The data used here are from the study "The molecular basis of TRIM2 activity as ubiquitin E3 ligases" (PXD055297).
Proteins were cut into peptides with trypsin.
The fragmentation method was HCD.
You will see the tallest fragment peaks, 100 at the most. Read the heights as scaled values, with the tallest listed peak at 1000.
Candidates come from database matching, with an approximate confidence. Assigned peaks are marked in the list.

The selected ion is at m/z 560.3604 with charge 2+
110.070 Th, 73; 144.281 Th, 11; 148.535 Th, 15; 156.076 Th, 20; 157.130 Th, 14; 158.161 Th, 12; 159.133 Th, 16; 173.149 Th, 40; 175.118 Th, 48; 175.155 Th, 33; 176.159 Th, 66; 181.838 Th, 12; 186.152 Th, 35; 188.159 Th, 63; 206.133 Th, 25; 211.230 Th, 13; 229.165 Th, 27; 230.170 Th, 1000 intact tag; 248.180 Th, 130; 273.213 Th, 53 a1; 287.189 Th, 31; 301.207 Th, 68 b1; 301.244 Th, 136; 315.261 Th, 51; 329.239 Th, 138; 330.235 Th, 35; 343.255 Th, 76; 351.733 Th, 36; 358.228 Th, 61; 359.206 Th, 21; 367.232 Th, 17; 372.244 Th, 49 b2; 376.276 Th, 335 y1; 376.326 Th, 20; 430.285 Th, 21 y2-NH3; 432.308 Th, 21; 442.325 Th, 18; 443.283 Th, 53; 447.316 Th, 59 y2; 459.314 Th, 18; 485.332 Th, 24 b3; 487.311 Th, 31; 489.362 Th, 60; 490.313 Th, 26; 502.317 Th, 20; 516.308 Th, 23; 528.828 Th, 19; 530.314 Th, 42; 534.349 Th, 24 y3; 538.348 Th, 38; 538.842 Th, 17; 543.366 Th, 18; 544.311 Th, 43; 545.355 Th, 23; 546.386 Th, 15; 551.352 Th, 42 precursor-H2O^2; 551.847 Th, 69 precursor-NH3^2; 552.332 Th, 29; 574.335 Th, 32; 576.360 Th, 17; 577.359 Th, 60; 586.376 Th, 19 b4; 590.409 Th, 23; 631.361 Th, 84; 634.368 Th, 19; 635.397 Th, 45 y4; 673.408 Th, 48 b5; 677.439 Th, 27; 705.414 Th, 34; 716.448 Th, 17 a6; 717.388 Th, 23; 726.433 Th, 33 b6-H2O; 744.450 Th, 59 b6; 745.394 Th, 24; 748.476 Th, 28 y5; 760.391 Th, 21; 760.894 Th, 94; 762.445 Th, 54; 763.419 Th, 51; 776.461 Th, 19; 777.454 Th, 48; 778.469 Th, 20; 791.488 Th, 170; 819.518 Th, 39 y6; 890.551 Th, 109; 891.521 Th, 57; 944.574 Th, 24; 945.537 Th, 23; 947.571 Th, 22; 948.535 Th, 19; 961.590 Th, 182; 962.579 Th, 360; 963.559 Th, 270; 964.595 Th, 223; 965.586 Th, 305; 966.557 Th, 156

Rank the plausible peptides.
(tmt)-AALTSAK(tmt), 99%

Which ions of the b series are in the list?
b1, b2, b3, b4, b5 and b6.